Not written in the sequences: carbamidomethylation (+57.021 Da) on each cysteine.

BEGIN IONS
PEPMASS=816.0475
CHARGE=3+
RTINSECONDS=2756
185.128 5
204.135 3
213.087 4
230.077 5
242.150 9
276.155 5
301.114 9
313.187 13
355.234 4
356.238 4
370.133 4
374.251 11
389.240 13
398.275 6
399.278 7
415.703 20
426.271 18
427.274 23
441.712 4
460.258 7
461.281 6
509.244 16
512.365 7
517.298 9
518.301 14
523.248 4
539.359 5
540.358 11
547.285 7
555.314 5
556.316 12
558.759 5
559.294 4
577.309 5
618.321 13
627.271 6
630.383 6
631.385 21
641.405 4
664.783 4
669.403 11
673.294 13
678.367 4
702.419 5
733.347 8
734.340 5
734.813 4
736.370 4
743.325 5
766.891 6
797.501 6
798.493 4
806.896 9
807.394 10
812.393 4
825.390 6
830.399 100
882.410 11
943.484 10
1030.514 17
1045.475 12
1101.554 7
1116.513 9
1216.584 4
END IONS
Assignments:
y2 +GK	204.135
y6	460.258
y7 +S	547.285
y8 +A	618.321
y9 +D	733.347
y10 +P	830.399
y10²⁺	415.703
y11 +L	943.484
y12 +S	1030.514
y13 +A	1101.554
y14 +D	1216.584
b6	577.309
b8 +TM(+15.99)	825.390
b9 +G	882.410
b9²⁺	441.712
b10 +Y	1045.475
b10²⁺	523.248
b11 +A	1116.513
b11²⁺	558.759
b13²⁺ +ND	673.294
y10-H2O	812.393
b6-H2O	559.294
b8-H2O	807.394
b13-NH3²⁺	664.783
b15-H2O²⁺	743.325
internal-PD	213.087
internal-ND	230.077
internal-AND	301.114
Leading candidate: AGPHTITM(+15.99)GYANDASLPDASGGAAGK [near certain]
Modifications: oxidation on M8
Chemical formula: C102H160N30O38S
Monoisotopic mass: 2445.1231 Da
Share of listed intensity explained: 51%
Bond coverage: 15 of 25
Taxon: Ectocarpus siliculosus

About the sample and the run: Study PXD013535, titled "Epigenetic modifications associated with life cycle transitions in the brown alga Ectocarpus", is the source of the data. Organism of origin: Ectocarpus siliculosus. Recorded for this sample: strain: Ec32; material: histones from isolated nuclei; extract: acid-extracted histones, SDS-PAGE gel band, protease digest. Protease for the digest: trypsin. Spectra were recorded on Q Exactive HF-X using HCD fragmentation.